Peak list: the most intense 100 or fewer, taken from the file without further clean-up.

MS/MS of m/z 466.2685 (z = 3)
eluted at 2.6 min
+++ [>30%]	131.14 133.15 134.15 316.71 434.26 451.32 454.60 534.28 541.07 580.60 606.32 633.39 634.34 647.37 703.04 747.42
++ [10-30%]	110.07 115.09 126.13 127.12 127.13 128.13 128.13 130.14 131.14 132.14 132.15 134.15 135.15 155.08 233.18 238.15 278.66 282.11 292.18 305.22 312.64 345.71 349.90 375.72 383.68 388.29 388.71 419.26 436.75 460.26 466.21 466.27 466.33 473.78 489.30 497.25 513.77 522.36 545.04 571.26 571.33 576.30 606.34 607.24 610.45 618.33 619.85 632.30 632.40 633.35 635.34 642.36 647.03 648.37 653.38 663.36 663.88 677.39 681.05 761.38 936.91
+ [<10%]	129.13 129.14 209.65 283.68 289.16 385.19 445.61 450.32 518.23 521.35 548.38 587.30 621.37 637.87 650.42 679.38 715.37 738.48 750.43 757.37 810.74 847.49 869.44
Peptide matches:
1. (tmtpro)-GGDLPSDK(tmtpro), probability 0.98
Modified residues: a TMTpro tag on the N-terminus and a TMTpro tag on K8
Error: -1.3 ppm
Intensity explained: 36%
Bonds covered: 6 of 7
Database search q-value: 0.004
Protein match: Neurofascin (NFASC, O94856)
Species: Homo sapiens
Measured neutral mass: 1395.784 Da
Order taken from the database: G1-G2
Peak assignments: 534.28 [b3], 451.32 [y1], 134.15 [tag reporter], 647.37 [b4], 133.15 [tag reporter], 131.14 [tag reporter], 126.13 [tag reporter], 132.15 [tag reporter], 132.14 [tag reporter], 466.27 [p+++], 128.13 [tag reporter], 127.13 [tag reporter], 305.22 [whole tag], 131.14 [tag reporter], 127.12 [tag reporter], 653.38 [y3], 419.26 [b2], 460.26 [p-H2O+++], 135.15 [tag reporter], 134.15 [tag reporter], 128.13 [tag reporter], 375.72 [y4++], 130.14 [tag reporter], 648.37 [b4 iso1], 283.68 [y2++], 750.43 [y4], 129.13 [tag reporter], 129.14 [tag reporter]

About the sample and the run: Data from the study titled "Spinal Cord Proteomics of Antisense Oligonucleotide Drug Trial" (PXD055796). Sample species: Homo sapiens. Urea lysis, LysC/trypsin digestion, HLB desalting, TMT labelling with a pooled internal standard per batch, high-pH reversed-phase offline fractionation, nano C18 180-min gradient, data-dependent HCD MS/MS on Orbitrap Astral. Sample conditions: run type: fraction series; material: spinal cord tissue; extract: high-pH reversed-phase peptide fraction; fraction: 60. enzyme=trypsin. Instrument: Orbitrap Astral (fragmentation by HCD).